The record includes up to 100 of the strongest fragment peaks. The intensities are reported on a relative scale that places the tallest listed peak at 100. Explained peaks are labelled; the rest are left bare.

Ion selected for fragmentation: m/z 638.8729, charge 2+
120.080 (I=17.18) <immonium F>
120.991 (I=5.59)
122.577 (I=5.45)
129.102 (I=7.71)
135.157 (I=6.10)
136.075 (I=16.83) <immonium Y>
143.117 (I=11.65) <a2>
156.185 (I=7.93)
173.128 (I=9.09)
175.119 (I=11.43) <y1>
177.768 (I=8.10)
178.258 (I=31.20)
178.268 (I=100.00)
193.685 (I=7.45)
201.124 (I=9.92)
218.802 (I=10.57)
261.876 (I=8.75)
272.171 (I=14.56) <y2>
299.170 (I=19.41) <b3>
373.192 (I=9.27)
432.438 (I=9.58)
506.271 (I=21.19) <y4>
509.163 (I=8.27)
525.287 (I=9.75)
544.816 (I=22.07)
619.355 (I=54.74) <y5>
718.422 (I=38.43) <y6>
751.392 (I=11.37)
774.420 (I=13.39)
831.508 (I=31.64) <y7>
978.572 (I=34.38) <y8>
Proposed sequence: VAQFLVIYAPR
Conf.: 99%
PTMs: none
Chemical formula: C62H97N15O14
Calculated monoisotopic mass: 1275.7339 Da
Precursor mass error: -2.1 ppm
Matched intensity: 47%
Cleavages seen: 7 of 10
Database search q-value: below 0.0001
From protein: RAB3 GTPase activating non-catalytic protein subunit 2 (RAB3GAP2, A0A096MSR7)
Residues: 461-471
Measured neutral mass: 1275.731 Da

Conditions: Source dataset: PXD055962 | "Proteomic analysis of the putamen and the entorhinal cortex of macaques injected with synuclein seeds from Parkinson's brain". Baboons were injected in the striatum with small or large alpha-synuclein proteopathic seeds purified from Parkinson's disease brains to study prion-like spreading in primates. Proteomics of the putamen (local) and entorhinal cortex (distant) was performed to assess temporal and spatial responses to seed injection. Sample conditions: organism: Papio (baboon). Proteins were subjected to digestion with trypsin. Mass spectrometer Orbitrap Fusion Lumos, fragmentation HCD.